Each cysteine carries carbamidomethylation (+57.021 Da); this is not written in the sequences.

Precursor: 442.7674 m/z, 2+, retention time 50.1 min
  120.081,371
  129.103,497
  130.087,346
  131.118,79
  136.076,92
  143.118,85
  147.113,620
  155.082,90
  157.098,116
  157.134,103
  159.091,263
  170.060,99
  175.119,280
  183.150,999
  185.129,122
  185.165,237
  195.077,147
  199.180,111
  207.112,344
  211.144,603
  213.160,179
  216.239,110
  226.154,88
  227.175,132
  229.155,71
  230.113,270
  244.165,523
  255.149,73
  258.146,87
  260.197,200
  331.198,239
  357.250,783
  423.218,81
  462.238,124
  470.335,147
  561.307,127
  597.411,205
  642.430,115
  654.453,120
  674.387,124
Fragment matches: 147.113 is y1 | 244.165 is y2 | 331.198 is y3 | 462.238 is y4 | 561.307 is y5 | 674.387 is y6 | 211.144 is b2 | 129.103 is y1-H2O | 130.087 is y1-NH3 | 226.154 is y2-H2O | 183.150 is a2
Call: PLIVMSPK
Assignment confidence: 99%
Chemical formula: C41H73N9O10S | Calculated mass: 883.5201 Da | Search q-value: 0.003 | Species: Proteus mirabilis | Neutral mass: 883.520 Da

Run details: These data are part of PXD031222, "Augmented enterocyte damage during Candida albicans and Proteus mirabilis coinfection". The study's record names Candida albicans and Proteus mirabilis HI4320. The peptides come from proteins digested with trypsin. The mass spectrometer used for acquisition was Q Exactive HF.